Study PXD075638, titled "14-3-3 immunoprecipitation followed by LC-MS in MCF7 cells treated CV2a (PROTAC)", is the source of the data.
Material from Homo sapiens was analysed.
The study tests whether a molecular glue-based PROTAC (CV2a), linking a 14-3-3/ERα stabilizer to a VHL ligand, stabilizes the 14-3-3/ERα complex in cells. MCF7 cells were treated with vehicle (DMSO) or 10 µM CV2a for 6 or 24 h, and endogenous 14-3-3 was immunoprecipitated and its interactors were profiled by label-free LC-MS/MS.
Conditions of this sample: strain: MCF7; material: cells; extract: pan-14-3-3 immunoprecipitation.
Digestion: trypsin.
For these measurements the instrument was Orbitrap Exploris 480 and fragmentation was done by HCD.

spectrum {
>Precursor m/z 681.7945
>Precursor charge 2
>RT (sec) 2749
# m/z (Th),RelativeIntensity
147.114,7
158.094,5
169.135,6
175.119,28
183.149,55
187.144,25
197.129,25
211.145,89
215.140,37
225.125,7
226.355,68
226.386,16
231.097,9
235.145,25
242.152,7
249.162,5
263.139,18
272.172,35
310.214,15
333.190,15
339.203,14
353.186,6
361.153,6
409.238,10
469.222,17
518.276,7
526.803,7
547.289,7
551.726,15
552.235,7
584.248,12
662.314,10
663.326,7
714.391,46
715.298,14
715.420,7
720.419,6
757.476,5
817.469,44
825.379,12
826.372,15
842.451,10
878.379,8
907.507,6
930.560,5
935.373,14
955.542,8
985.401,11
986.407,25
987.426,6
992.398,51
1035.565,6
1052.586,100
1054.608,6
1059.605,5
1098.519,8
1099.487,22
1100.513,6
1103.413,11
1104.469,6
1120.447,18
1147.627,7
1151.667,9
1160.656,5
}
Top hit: EIQGGYMDMYR (prob. 99%)
Modifications: none
Formula: C58H87N15O19S2
Theoretical neutral mass: 1361.5744 Da
Precursor error: +0.0 ppm
Share of listed intensity explained: 21%
Precursor neutral mass: 1361.574 Da
Order not shown by the fragments: E1-I2, G5-Y6, M9-Y10
What each peak is: 175.119 = y(1), 469.222 = y(3), 584.248 = y(4), 715.298 = y(5), 935.373 = y(7), 992.398 = y(8), 1120.447 = y(9), 158.094 = y(1)-NH3, 1103.413 = y(9)-NH3, 551.726 = y(9)-H2O++, 225.125 = b(2)-H2O, 353.186 = b(3)-H2O, 215.140 = a(2)